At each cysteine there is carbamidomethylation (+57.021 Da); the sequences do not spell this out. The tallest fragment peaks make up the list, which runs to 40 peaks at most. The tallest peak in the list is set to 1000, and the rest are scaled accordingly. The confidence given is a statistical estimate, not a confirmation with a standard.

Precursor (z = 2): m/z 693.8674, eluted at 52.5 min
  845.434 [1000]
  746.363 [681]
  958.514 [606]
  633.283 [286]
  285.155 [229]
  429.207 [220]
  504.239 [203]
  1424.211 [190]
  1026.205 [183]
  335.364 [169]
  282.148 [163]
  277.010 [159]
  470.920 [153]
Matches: {"GSNK(+42.01)LVIEEAER": "highly likely"}
Elemental formula: C58H99N17O22
Theoretical neutral mass: 1385.7151 Da
Precursor error: +3.7 ppm
Source protein: T-complex protein 1 subunit delta (CCT4, P50991)
Taxon: Homo sapiens
Measured neutral mass: 1385.720 Da
Order not fixed by the main ion series: G1-K4, E9-R12
Annotation:
- y4, 504.239
- y5, 633.283
- y6, 746.363
- y7, 845.434
- y8, 958.514
- b4, 429.207
- int NK(+42.01), 285.155

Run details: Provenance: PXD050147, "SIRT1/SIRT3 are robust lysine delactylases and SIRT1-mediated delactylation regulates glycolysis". The sample was sourced from Homo sapiens. The digesting enzyme was trypsin. Precursors were fragmented using HCD; instrument: Q Exactive HF.